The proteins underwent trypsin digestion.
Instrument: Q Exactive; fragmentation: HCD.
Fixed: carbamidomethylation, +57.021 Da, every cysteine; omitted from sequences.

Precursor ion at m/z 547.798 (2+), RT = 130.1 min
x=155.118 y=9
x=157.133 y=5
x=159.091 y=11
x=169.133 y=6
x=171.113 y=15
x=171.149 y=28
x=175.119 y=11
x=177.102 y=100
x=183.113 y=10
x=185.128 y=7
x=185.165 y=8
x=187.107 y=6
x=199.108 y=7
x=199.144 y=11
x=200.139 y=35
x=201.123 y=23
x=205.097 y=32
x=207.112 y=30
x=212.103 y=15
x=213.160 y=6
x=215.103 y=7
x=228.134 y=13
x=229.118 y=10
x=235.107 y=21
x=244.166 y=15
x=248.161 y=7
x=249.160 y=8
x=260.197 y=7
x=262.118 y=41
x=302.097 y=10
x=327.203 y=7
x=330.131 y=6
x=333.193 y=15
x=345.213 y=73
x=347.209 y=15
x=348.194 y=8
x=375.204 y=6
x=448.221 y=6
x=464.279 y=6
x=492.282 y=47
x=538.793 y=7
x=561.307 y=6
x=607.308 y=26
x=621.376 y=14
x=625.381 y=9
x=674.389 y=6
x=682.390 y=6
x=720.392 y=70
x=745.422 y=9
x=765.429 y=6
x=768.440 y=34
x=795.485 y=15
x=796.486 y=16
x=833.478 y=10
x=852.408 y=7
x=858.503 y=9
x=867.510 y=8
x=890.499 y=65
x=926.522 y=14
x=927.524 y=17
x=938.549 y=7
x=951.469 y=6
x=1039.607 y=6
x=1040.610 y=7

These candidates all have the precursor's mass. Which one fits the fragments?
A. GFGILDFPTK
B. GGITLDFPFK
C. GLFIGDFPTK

A, GFGILDFPTK. Matched b and y ions by option: 10 for A, 1 for B and 5 for C.

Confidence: almost certain, 99%
Peak annotations:
171.113 → internal GI
177.102 → a2
199.108 → internal PT
201.123 → internal LD-CO
205.097 → b2
229.118 → internal LD
248.161 → y2
262.118 → b3
327.203 → y3-H2O
345.213 → y3
347.209 → a4
375.204 → b4
492.282 → y4
538.793 → prec-H2O(2+)
607.308 → y5
720.392 → y6
833.478 → y7
890.499 → y8